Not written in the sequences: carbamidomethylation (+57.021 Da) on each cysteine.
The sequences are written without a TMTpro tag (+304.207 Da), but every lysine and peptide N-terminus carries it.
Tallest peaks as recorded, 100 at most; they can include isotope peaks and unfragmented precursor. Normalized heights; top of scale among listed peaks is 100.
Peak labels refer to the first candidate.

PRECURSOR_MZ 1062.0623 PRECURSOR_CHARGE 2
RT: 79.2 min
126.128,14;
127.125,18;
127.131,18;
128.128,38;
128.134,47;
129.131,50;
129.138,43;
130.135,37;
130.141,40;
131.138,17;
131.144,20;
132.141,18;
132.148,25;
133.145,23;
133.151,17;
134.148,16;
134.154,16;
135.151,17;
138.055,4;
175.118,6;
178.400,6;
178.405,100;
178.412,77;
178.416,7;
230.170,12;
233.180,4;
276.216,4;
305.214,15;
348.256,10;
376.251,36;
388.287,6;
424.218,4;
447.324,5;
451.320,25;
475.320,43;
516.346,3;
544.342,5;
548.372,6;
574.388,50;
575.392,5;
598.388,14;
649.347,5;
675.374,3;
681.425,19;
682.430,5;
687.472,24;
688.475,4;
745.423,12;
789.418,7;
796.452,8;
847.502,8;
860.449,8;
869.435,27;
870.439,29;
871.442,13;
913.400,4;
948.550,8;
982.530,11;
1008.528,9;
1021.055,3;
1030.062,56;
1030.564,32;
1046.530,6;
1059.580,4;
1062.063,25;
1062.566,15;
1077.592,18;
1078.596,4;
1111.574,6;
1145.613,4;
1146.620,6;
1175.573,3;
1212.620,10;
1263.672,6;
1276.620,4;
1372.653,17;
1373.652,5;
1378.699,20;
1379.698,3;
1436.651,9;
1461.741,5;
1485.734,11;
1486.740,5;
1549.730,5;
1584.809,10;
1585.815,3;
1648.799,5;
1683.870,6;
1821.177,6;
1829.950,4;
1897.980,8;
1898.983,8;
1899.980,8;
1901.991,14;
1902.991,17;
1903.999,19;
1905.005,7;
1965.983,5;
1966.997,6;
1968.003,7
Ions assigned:
| m/z | ion |
|---|---|
| 451.32 | y1 |
| 598.39 | y2 |
| 745.42 | y3 |
| 860.45 | y4 |
| 1046.53 | y5 |
| 1175.57 | y6 |
| 1276.62 | y7 |
| 1436.65 | y8 |
| 1549.73 | y9 |
| 1648.80 | y10 |
| 376.25 | b1 |
| 475.32 | b2 |
| 574.39 | b3 |
| 687.47 | b4 |
| 847.50 | b5 |
| 948.55 | b6 |
| 1077.59 | b7 |
| 1263.67 | b8 |
| 1378.70 | b9 |
| 681.43 | y3-CH4SO |
| 796.45 | y4-CH4SO |
| 982.53 | y5-CH4SO |
| 1111.57 | y6-CH4SO |
| 1212.62 | y7-CH4SO |
| 1372.65 | y8-CH4SO |
| 1485.73 | y9-CH4SO |
| 1584.81 | y10-CH4SO |
| 1683.87 | y11-CH4SO |
| 1059.58 | b7-H2O |
| 1461.74 | b10-CH4SO |
| 348.26 | a1 |
| 447.32 | a2 |
| 1030.06 | precursor-CH4SO++ |
| 1062.06 | precursor++ |
| 305.21 | whole tag |
| 126.13 | tag reporter |
| 127.13 | tag reporter |
| 127.13 | tag reporter |
| 128.13 | tag reporter |
| 128.13 | tag reporter |
| 129.13 | tag reporter |
| 129.14 | tag reporter |
| 130.14 | tag reporter |
| 130.14 | tag reporter |
| 131.14 | tag reporter |
| 131.14 | tag reporter |
| 132.14 | tag reporter |
| 132.15 | tag reporter |
| 133.15 | tag reporter |
| 133.15 | tag reporter |
| 134.15 | tag reporter |
| 134.15 | tag reporter |
| 135.15 | tag reporter |
| 575.39 | b3 13C |
| 682.43 | y3-CH4SO 13C |
| 688.48 | b4 13C |
| 1030.56 | precursor-CH4SO++ 13C |
| 1062.57 | precursor++ 13C |
| 1078.60 | b7 13C |
| 1373.65 | y8-CH4SO 13C |
| 1379.70 | b9 13C |
| 1486.74 | y9-CH4SO 13C |
| 1585.82 | y10-CH4SO 13C |
Best hit: AVVICTEWDM[+15.9949]FK
Reliability: 0.99
Modifications: oxidation on M10 | Formula: C84[13C]14H153N17[15N]4O26S2 | Monoisotopic mass: 2122.1088 Da | Error: +0.6 ppm | Precursor neutral mass: 2122.110 Da | Specificity: one end was not made by the enzyme

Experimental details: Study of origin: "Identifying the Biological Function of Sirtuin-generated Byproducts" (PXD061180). This sample is of Homo sapiens origin. Experimental condition: strain: HCT116; material: cell lysate; extract: soluble fraction after 48-58 °C heat gradient; multiplexed treatments: water control, O-acetyl-ADP-ribose, ADP-ribose, nicotinamide, NAD, AMP (1 mM each). The digestion used trypsin. Data were collected with HCD fragmentation on Orbitrap Fusion Lumos.